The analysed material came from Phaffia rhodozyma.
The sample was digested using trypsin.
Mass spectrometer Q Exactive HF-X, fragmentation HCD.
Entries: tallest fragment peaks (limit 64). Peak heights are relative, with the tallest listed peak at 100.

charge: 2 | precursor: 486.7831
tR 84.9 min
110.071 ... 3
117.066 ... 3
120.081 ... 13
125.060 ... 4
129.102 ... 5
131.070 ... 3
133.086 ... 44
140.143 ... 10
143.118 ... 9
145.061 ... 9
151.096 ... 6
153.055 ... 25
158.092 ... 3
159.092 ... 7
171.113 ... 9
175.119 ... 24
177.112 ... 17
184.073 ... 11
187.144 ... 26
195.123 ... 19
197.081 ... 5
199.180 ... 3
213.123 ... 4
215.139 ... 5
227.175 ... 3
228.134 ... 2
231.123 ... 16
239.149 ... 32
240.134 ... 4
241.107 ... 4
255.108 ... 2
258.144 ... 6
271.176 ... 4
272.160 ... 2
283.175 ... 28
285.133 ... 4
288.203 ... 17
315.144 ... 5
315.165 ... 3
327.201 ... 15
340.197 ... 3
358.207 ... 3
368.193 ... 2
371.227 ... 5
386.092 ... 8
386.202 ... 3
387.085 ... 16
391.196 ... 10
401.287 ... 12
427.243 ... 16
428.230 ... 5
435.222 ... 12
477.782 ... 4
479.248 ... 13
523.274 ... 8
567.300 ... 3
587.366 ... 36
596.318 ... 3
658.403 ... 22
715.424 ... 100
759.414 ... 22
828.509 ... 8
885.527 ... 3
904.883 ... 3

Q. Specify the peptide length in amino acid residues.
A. Residue count: 9.

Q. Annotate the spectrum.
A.
  117.066 a2
  145.061 b2
  158.092 y1-NH3
  159.092 immonium W
  175.119 y1
  228.134 GLG internal
  240.134 b3-H2O
  258.144 b3
  271.176 y2-NH3
  288.203 y2
  315.144 GAW internal
  315.165 b4
  358.207 a5
  368.193 b5-H2O
  386.202 b5
  401.287 y3
  428.230 LGAW internal
  477.782 prec-H2O++
  587.366 y4
  658.403 y5
  715.424 y6
  828.509 y7
  885.527 y8

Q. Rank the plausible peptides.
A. SGLGAWLIR
Posterior probability: 0.99
Next best: -

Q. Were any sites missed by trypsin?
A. None were missed.